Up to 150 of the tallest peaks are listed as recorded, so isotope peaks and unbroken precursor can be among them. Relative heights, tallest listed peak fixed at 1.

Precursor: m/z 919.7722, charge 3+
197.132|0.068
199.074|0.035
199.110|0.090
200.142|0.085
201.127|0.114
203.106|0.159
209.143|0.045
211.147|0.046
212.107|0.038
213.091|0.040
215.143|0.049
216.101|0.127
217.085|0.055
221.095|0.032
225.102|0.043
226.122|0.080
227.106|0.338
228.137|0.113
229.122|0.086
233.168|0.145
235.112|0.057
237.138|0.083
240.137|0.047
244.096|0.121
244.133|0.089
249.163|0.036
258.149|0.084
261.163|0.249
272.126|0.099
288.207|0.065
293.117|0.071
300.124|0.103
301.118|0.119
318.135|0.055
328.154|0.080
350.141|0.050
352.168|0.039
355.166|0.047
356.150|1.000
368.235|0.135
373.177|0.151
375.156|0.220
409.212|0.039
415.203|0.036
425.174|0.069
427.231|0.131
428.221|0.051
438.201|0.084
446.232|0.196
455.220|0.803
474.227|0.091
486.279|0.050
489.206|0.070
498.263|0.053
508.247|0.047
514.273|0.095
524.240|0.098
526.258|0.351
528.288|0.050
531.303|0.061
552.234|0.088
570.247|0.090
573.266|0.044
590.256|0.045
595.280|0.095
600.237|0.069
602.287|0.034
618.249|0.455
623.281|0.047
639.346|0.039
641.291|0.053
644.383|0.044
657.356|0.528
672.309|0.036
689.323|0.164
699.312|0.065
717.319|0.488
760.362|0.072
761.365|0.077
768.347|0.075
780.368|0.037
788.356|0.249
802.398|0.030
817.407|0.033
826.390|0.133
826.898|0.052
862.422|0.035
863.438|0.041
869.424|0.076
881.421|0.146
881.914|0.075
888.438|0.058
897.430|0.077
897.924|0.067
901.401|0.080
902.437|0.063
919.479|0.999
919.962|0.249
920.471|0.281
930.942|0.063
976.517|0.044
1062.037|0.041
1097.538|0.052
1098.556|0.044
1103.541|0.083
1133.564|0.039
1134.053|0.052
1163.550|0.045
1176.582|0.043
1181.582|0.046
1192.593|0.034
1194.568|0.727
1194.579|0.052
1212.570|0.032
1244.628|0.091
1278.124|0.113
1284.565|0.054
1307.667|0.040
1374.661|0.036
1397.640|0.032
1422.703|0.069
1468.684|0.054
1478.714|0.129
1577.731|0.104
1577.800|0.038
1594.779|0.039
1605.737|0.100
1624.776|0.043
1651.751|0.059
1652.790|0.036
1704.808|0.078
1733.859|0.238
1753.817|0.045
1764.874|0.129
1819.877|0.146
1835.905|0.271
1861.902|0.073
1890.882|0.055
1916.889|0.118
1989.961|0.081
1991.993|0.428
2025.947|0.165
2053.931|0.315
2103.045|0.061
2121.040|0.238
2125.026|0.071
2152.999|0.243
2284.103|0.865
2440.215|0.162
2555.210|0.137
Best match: TTDGVYEGVAIGGDRYPGSTFMDHVL 90%
Modifications: none; Chemical formula: C121H181N31O41S; Theoretical neutral mass: 2756.2752 Da; Protein match: ATP-citrate synthase (Acly, Q91V92); Neutral mass: 2756.295 Da; Peptide ends: one end was not made by the enzyme; Residues the ladder does not order: G8-V9, G12-D14, R15-Y16, P17-S19, T20-D23, H24-L26
Labelled peaks:
- b2, 203.106
- int GVA, 228.137
- int DGV, 272.126
- b3-18, 300.124
- b3, 318.135
- int YEG, 350.141
- int DHV, 352.168
- y3, 368.235
- int TDGV, 373.177
- b4, 375.156
- a5, 446.232
- b5, 474.227
- y13-18^2+, 760.362
- y15^2+, 826.390
- y15^2+ isotope, 826.898
- y7, 862.422
- y10, 1103.541
- y21-18^2+, 1133.564
- y24^2+, 1278.124
- y12, 1422.703
- y14-17, 1577.731
- b17-18, 1733.859
- y16, 1764.874
- y17, 1835.905
- y19, 1991.993
- y20-18, 2103.045
- y20, 2121.040
- y21, 2284.103
- y23, 2440.215
- y24, 2555.210

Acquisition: Taxonomy: Mus musculus. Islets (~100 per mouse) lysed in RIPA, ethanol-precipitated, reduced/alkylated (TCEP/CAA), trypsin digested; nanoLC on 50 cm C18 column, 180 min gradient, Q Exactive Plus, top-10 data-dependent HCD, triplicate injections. Sample details: strain: NOD; material: pancreatic islets. Enzymatic digestion was performed using trypsin. Peaks come from MaxQuant's processed lists, in which most multiply charged fragments are given as 1+.